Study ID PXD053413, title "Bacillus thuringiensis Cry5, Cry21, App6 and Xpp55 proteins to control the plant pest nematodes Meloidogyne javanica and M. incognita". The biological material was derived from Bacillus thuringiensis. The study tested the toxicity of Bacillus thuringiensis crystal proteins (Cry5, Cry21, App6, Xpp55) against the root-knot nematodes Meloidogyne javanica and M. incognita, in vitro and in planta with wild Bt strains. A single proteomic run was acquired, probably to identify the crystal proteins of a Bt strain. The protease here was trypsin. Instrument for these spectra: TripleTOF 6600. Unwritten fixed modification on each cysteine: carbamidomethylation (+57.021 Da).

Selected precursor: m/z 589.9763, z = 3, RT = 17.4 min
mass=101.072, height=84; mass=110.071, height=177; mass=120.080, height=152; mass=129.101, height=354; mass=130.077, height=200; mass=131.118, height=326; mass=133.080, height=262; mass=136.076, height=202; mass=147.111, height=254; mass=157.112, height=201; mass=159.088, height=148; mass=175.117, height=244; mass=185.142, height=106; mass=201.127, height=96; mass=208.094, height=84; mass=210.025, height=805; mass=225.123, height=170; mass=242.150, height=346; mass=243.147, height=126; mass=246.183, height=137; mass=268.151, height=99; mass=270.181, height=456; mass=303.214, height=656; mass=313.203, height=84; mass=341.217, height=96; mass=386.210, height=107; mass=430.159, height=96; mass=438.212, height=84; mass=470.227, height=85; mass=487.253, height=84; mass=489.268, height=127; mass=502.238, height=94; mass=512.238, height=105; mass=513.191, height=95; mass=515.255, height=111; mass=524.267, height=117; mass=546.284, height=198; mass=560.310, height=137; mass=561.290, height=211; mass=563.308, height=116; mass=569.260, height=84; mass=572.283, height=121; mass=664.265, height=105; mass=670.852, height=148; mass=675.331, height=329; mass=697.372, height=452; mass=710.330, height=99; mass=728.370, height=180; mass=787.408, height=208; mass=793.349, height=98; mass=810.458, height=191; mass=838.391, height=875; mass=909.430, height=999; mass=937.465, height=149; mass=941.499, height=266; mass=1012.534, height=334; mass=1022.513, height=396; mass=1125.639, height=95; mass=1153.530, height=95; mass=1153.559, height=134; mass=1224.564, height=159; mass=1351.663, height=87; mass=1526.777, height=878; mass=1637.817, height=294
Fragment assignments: y14 (1526.78); y2 (303.21); y6 (697.37); b2 (242.15); y9 (1012.53); y15-NH3 (1637.82); y8 (941.50); y1 (175.12); y7 (810.46); y13^2 (728.37); imm H (110.07); b2-NH3 (225.12); y12^2 (670.85); y5 (560.31); y10^2 (563.31); b5-NH3 (512.24); imm Q (101.07)
Interpretation: LQADTNIAMIHAADKR
Certainty: firm, 99%
Competing matches: n/a
Molecular formula: C74H126N24O24S | Mass error: -1.5 ppm | Explained intensity: 33% | Bond coverage: 11 of 15 | Measured neutral mass: 1766.907 Da